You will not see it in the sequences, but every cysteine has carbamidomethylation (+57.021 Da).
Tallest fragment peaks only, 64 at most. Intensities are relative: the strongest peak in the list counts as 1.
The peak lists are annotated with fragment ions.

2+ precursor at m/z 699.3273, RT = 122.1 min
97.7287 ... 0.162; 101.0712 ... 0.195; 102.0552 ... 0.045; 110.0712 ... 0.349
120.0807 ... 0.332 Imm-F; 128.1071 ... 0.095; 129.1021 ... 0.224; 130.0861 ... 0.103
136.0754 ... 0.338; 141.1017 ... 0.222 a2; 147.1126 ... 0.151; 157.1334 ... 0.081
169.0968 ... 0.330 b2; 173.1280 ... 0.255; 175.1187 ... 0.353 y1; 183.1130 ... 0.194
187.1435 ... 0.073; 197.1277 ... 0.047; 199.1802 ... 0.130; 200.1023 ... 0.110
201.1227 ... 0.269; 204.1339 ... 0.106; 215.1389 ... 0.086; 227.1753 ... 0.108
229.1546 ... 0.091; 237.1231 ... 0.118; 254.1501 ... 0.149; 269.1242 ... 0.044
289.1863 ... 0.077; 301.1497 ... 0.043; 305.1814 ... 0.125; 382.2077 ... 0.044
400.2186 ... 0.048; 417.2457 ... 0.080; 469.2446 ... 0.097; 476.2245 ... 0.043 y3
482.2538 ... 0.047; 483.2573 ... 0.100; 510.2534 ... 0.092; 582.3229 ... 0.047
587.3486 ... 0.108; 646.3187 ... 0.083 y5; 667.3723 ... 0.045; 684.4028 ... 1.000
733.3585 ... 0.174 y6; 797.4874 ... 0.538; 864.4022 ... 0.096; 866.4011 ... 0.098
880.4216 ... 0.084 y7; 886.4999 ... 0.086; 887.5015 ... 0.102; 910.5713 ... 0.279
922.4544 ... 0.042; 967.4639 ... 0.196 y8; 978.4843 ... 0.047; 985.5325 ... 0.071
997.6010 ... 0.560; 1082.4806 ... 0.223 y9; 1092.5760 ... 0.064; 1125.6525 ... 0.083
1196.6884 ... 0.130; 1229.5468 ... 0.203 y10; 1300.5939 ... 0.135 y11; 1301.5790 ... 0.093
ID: PAFDSFSAVWDR
Probability: 99%
Close rivals: none close
Formula: C65H88N16O19 | Theoretical neutral mass: 1396.6412 Da | Precursor mass error: -0.8 ppm | Precursor neutral mass: 1396.640 Da | Order not fixed by the main ion series: A8-V9, W10-D11

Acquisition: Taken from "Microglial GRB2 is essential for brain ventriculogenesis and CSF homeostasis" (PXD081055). The sample under study is from Mus musculus. Conditions of this sample: material: whole brain; genotype: microglia-specific Grb2 knockout (Cx3cr1-Cre Grb2 fl/fl); health: hydrocephalus. Proteins were digested with trypsin. The fragmentation method was HCD, and the measurements were made on Q Exactive Plus.